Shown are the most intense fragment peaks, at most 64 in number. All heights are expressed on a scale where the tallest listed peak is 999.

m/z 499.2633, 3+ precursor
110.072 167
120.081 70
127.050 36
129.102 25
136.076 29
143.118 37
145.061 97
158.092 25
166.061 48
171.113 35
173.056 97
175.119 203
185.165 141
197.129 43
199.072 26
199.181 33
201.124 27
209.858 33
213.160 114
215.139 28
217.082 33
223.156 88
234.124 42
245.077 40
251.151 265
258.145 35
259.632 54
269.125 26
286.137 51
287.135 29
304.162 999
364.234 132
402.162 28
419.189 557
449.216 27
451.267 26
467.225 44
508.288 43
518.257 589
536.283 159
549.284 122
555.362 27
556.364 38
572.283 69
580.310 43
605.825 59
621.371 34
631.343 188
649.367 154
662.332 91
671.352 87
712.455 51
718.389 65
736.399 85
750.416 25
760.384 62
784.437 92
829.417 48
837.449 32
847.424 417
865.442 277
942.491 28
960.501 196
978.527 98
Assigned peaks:
175.119 → y1 +R
304.162 → y2 +E
419.189 → y3 +N(+0.98)
518.257 → y4 +V
259.632 → y4++
631.343 → y5 +I
760.384 → y6 +E
960.501 → y8 +IS
549.284 → y9++ +H
605.825 → y10++ +L
173.056 → b2 +DG
286.137 → b3 +L
536.283 → b5 +LH
649.367 → b6 +I
736.399 → b7 +S
865.442 → b8 +E
978.527 → b9 +I
158.092 → y1-NH3
287.135 → y2-NH3
402.162 → y3-NH3
942.491 → y8-H2O
718.389 → b7-H2O
145.061 → a2
258.145 → a3
508.288 → a5
621.371 → a6
837.449 → a8
143.118 → int GL-CO
171.113 → int GL
185.165 → int IV-CO
199.072 → int SE-H2O
201.124 → int IS
213.160 → int IV
217.082 → int SE
223.156 → int LH-CO
245.077 → int N(+0.98)E
251.151 → int LH
364.234 → int LLH
451.267 → int LHIS
467.225 → int HISE
110.072 → Imm-H
Best candidate: DGLLHISEIVN(+0.98)ER
Confidence: very high
Formula: C64H106N18O23
Mass error: +0.2 ppm
Explained intensity: 79%
Cleavages seen: 11 of 12
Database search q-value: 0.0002
From protein: Polyribonucleotide nucleotidyltransferase (pnp, Q0KCT4)
Location: 648-660
Measured neutral mass: 1494.768 Da

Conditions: Taxon: Cupriavidus necator H16. Enzymatic digestion was performed using trypsin. Setup: Q Exactive HF, HCD.